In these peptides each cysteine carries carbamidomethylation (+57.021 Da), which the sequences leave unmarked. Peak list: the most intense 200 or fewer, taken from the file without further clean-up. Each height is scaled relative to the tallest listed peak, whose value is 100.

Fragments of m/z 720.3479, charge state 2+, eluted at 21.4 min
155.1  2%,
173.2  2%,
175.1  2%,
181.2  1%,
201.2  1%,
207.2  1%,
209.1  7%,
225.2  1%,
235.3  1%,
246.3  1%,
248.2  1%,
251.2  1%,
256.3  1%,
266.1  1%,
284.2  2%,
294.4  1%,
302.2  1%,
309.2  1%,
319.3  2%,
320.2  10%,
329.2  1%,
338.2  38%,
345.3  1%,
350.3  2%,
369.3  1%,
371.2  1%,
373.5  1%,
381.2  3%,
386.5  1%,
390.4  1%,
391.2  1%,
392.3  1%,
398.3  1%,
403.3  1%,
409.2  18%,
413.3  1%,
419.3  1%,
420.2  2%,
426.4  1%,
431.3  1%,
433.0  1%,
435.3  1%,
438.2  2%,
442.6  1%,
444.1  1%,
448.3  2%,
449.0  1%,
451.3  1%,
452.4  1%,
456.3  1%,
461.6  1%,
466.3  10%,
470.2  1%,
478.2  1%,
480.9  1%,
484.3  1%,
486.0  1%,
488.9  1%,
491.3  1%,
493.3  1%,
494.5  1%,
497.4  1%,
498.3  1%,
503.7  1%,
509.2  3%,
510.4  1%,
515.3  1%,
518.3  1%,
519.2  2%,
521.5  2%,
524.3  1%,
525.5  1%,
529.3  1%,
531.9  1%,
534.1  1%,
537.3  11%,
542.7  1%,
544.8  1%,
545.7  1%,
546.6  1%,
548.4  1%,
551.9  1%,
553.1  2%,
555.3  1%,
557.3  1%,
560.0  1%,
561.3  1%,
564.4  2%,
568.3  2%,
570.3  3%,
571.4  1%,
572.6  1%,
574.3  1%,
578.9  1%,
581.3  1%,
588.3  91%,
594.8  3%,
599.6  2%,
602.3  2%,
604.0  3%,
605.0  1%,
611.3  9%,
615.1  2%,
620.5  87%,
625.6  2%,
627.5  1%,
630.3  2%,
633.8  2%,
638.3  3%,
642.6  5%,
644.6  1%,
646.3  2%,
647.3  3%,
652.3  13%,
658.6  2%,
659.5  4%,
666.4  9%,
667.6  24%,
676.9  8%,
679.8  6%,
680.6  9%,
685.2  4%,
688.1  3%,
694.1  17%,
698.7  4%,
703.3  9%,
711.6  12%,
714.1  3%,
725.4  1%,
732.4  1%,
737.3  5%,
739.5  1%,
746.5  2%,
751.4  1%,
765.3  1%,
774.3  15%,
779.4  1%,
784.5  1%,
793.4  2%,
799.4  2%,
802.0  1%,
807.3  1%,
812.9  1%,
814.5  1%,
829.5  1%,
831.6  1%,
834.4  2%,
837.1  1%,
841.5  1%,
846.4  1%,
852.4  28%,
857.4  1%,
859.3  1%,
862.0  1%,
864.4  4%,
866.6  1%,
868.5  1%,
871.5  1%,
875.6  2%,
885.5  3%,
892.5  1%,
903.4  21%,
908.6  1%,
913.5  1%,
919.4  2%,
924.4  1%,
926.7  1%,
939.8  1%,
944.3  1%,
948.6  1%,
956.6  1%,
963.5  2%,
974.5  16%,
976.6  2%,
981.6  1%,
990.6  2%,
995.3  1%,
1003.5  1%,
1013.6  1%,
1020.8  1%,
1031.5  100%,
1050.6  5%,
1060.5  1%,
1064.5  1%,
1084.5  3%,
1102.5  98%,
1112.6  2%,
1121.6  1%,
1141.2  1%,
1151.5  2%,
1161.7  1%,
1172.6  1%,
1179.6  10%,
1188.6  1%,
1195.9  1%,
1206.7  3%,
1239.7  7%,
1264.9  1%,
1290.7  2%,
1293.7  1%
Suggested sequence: SLHAGAEADPATGSR (99%)
Molecular formula: C58H94N20O23; Theoretical neutral mass: 1438.6801 Da; Error: +0.8 ppm; Backbone bonds with an ion: 10 of 14; Neutral mass: 1438.681 Da
Annotated peaks: 320.2 b3-18, 338.2 b3, 381.2 a4, 409.2 b4, 420.2 y4, 448.3 b5-18, 466.3 b5, 509.2 a6, 537.3 b6, 570.3 y6-18, 588.3 y6, 611.3 y13-18^2, 620.5 y13^2, 638.3 a7, 666.4 b7, 676.9 y14^2, 703.3 y7, 711.6 precursor-18^2, 737.3 b8, 774.3 y8, 834.4 b9-18, 852.4 b9, 885.5 y9-18, 903.4 y9, 974.5 y10, 1031.5 y11, 1084.5 y12-18, 1102.5 y12, 1239.7 y13

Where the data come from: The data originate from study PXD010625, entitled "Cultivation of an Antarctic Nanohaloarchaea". Proteolysis: trypsin. The mass spectrometer was Orbitrap Fusion Lumos. Fragment m/z values are accurate only to about 0.5.